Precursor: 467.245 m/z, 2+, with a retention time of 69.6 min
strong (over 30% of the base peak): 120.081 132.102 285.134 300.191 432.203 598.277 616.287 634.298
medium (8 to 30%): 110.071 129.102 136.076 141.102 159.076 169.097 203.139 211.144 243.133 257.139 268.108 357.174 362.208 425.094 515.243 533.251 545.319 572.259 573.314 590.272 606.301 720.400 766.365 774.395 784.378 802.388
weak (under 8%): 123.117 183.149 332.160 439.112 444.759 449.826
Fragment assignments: imm H = 110.071 | imm F = 120.081 | y_1 = 132.102 | int PA-CO = 141.102 | int PA = 169.097 | y_2 = 203.139 | a_2 = 257.139 | b_2 = 285.134 | y_3 = 300.191 | b_6-H2O(2+) = 357.174 | b_3 = 432.203 | b_4-H2O = 515.243 | b_4 = 533.251 | a_5 = 606.301 | b_5-H2O = 616.287 | b_5 = 634.298 | a_7 = 774.395 | b_7-H2O = 784.378 | b_7 = 802.388
Rank 1: FHFTTPAL 99%
Modifications: none | Formula: C46H64N10O11 | Calculated monoisotopic mass: 932.4756 Da | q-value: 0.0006 | From protein: Cytoplasmic dynein 1 light intermediate chain 2 (DYNC1LI2, O43237) | Position in protein: 294-301 | Taxon: Homo sapiens | Order taken from the database: F1-H2

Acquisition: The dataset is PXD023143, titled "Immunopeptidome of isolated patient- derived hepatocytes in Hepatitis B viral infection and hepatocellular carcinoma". The sample originates from Homo sapiens. Was there a digestion step? No, the peptides were measured without protease treatment. The measurements used Orbitrap Fusion Lumos as the mass spectrometer and HCD for fragmentation.